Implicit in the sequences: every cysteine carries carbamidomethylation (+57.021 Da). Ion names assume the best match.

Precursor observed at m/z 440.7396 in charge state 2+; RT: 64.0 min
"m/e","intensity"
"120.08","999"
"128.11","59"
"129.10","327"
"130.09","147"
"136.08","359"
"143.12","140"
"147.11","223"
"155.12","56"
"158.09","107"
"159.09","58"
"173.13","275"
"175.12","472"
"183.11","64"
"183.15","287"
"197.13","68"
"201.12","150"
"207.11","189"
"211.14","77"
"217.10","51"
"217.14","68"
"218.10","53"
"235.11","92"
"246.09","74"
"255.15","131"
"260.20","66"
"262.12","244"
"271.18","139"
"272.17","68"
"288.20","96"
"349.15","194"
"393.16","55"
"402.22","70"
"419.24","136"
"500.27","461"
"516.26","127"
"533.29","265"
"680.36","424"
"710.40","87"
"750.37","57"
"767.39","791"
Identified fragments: 120.08 (F immonium), 767.39 (y6), 175.12 (y1), 680.36 (y5), 173.13 (a2), 533.29 (y4), 262.12 (internal FN), 349.15 (internal SFN), 207.11 (internal SF-CO), 201.12 (b2), 271.18 (y2-NH3), 419.24 (y3), 516.26 (y4-NH3), 158.09 (y1-NH3), 288.20 (y2), 235.11 (internal SF), 246.09 (internal NM), 402.22 (y3-NH3), 183.11 (b2-H2O), 750.37 (y6-NH3), 393.16 (internal FNM), 218.10 (internal NM-CO), 217.10 (internal SF-H2O)
Best hit: ISFNMLR
Estimated confidence: 99%
Also possible: nothing close
Modifications: none
Elemental formula: C39H65N11O10S
Precursor mass error: +1.1 ppm
Matched intensity: 66%
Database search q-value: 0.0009
Residues whose order the peaks leave open: none

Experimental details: Species: Treponema denticola ATCC 35405. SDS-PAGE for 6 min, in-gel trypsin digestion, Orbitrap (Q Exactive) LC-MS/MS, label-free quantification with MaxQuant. Experimental condition: strain: ATCC 35405. Proteins were cut into peptides with trypsin. Instrument: Q Exactive (fragmentation by HCD).